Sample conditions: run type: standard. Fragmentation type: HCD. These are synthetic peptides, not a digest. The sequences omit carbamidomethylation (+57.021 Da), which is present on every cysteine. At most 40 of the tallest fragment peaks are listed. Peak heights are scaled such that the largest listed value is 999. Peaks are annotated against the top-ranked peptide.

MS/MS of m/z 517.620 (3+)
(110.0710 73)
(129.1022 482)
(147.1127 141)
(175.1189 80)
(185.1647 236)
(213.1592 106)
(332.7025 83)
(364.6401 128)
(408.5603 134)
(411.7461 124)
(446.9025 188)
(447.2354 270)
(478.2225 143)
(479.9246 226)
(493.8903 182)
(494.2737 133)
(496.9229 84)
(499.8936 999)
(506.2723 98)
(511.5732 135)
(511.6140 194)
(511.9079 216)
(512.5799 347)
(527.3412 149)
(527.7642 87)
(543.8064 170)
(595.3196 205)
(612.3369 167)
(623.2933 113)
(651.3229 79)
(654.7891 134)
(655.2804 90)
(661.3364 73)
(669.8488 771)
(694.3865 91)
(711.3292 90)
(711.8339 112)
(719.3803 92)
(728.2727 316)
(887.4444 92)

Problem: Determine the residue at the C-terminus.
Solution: Arginine, i.e. R.

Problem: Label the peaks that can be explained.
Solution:
y_1 +R: 175.1189
y_4 +PVR: 527.3412
y_5^2 +H: 332.7025
y_7^2 +WH: 494.2737
y_8^2 +V: 543.8064
y_9^2 +H: 612.3369
y_9^3: 408.5603
y_10^2 +D: 669.8488
y_10^3: 446.9025
y_11^2 +V: 719.3803
y_11^3: 479.9246
b_2 +LV: 213.1592
b_7: 887.4444
y_10-NH3^2: 661.3364
b_4-H2O: 447.2354
a_2: 185.1647
parent-H2O^3: 511.6140
immonium H: 110.0710

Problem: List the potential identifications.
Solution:
* LVDHVWHHPVRR, probability 99%